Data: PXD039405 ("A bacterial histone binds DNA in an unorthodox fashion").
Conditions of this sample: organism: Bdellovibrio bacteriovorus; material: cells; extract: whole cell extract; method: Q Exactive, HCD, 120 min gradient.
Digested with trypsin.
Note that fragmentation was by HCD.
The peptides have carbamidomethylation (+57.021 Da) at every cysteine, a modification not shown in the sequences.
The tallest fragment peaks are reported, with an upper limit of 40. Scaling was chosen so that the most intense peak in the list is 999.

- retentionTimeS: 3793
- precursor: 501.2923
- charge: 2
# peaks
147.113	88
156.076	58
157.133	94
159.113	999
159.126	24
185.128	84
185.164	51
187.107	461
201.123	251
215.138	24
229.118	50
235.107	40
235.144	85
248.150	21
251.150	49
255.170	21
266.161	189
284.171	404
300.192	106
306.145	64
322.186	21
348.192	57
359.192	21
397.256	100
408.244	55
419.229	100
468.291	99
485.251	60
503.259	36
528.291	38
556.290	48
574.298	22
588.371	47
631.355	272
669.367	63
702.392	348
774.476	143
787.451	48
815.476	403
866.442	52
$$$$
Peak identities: 147.113 y1 +K; 284.171 y2 +H; 397.256 y3 +I; 468.291 y4 +A; 631.355 y5 +Y; 702.392 y6 +A; 815.476 y7 +L; 408.244 y7^2+; 187.107 b2 +SV; 300.192 b3 +L; 266.161 y2-H2O; 159.113 a2; 157.133 int(LA-CO); 185.128 int(LA); 235.107 int(AY); 251.150 int(IH); 306.145 int(AYA); 322.186 int(AIH); 348.192 int(LAY); 419.229 int(LAYA); 485.251 int(YAIH)
Rank 1: SVLAYAIHK
ID confidence: almost certain, 99%
Also possible: -
Monoisotopic mass: 1000.5706 Da | Precursor mass error: -0.5 ppm | Share of listed intensity explained: 79% | From protein: Asparagine--tRNA ligase (asnS, A0A150WFH3) | Position in protein: 139-147